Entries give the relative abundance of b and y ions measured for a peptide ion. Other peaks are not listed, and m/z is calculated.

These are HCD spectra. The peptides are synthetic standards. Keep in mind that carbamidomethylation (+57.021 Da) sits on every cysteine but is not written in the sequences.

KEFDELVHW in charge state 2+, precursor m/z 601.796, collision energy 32
(205.0972, 11) [y_1] (258.1448, 8) [b_2] (325.1450, 2) [b_5^2] (342.1561, 100) [y_2] (405.2133, 5) [b_3] (441.2245, 13) [y_3] (499.7507, 16) [b_8^2] (520.2402, 8) [b_4] (554.3085, 6) [y_4] (649.2828, 6) [b_5]
(683.3511, 9) [y_5] (762.3668, 17) [b_6] (798.3781, 11) [y_6] (861.4352, 51) [b_7] (945.4465, 35) [y_7] (998.4942, 11) [b_8] (1074.4891, 24) [y_8]

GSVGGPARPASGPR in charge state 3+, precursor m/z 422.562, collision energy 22
(145.0608, 3) [b_2] (175.1190, 1) [y_1] (244.1292, 1) [b_3] (301.1506, 2) [b_4] (358.1721, 1) [b_5] (370.7117, 1) [y_7^2] (416.2252, 1) [y_4] (454.7567, 12) [y_9^2] (483.2674, 21) [y_10^2] (511.7781, 100) [y_11^2]
(561.3123, 18) [y_12^2] (584.3151, 1) [y_6]

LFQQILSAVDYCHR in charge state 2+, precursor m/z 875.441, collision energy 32
(175.1190, 17) [y_1] (261.1598, 12) [b_2] (312.1779, 7) [y_2] (389.2183, 21) [b_3] (472.2085, 5) [y_3] (517.2769, 28) [b_4] (630.3610, 14) [b_5] (635.2719, 40) [y_4] (750.2988, 26) [y_5] (849.3672, 25) [y_6]
(920.4043, 31) [y_7] (1007.4363, 83) [y_8] (1120.5204, 100) [y_9] (1233.6045, 33) [y_10] (1361.6631, 21) [y_11] (1489.7217, 5) [y_12]

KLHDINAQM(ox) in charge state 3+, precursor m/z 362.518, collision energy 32
(166.0532, 100) [y_1] (190.1263, 6) [b_3^2] (242.1863, 7) [b_2] (247.6397, 14) [b_4^2] (294.1118, 23) [y_2] (304.1818, 6) [b_5^2] (361.2032, 30) [b_6^2] (379.2452, 17) [b_3] (396.7218, 43) [b_7^2] (494.2722, 52) [b_4]
(607.3562, 22) [b_5] (721.3992, 20) [b_6] (792.4363, 9) [b_7]

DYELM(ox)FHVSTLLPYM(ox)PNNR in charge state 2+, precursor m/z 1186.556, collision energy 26
(408.1401, 2) [b_3] (500.2576, 21) [y_4] (668.2596, 4) [b_5] (907.4091, 100) [y_7] (926.4476, 10) [y_15^2] (952.3869, 19) [b_7] (982.9897, 10) [y_16^2] (1020.4931, 24) [y_8] (1051.4553, 28) [b_8] (1129.0426, 12) [y_18^2]
(1133.5771, 4) [y_9] (1138.4874, 9) [b_9] (1234.6249, 10) [y_10] (1321.6569, 25) [y_11] (1352.6191, 14) [b_11] (1420.7253, 10) [y_12] (1465.7031, 40) [b_12] (1557.7842, 3) [y_13]

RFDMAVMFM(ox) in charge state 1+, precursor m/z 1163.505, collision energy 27
(304.1768, 10) [b_2] (419.2037, 100) [b_3] (550.2442, 16) [b_4] (621.2814, 10) [b_5] (720.3497, 18) [b_6] (998.4587, 16) [b_8]

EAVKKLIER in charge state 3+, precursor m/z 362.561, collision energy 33
(175.1190, 88) [y_1] (201.0870, 3) [b_2] (209.1264, 3) [y_3^2] (304.1616, 62) [y_2] (329.7159, 7) [y_5^2] (393.7634, 23) [y_6^2] (417.2456, 100) [y_3] (428.2504, 1) [b_4] (443.2976, 4) [y_7^2] (478.8162, 4) [y_8^2]
(530.3297, 67) [y_4] (658.4246, 54) [y_5] (786.5196, 9) [y_6]

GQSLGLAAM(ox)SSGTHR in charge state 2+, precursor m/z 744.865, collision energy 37
(175.1190, 59) [y_1] (186.0873, 100) [b_2] (273.1194, 78) [b_3] (312.1779, 11) [y_2] (413.2256, 7) [y_3] (431.6954, 9) [y_8^2] (470.2470, 24) [y_4] (557.2791, 24) [y_5] (644.3110, 68) [y_6] (791.3464, 39) [y_7]
(862.3836, 58) [y_8] (933.4207, 72) [y_9] (1046.5048, 22) [y_10] (1103.5262, 61) [y_11] (1216.6102, 8) [y_12] (1303.6423, 15) [y_13]

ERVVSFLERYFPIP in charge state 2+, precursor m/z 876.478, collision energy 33
(116.0706, 24) [y_1] (229.1547, 7) [y_2] (286.1510, 28) [b_2] (326.2074, 9) [y_3] (480.7611, 9) [b_8^2] (484.2878, 7) [b_4] (558.8116, 33) [b_9^2] (640.3433, 12) [b_10^2] (713.8775, 28) [b_11^2] (718.3882, 8) [b_6]
(762.4039, 12) [b_12^2] (792.4403, 22) [y_6] (811.9563, 100) [y_13^2] (818.9459, 67) [b_13^2] (831.4723, 11) [b_7] (960.5149, 22) [b_8] (1034.5669, 10) [y_8] (1181.6354, 10) [y_9] (1268.6674, 18) [y_10] (1367.7358, 24) [y_11]
(1466.8042, 22) [y_12]

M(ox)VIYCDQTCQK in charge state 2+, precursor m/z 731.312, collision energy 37
(147.1128, 7) [y_1] (247.1111, 100) [b_2] (275.1714, 14) [y_2] (360.1952, 90) [b_3] (435.2020, 56) [y_3] (536.2497, 47) [y_4] (664.3083, 22) [y_5] (779.3352, 31) [y_6] (939.3659, 38) [y_7] (1102.4292, 53) [y_8]
(1215.5133, 23) [y_9]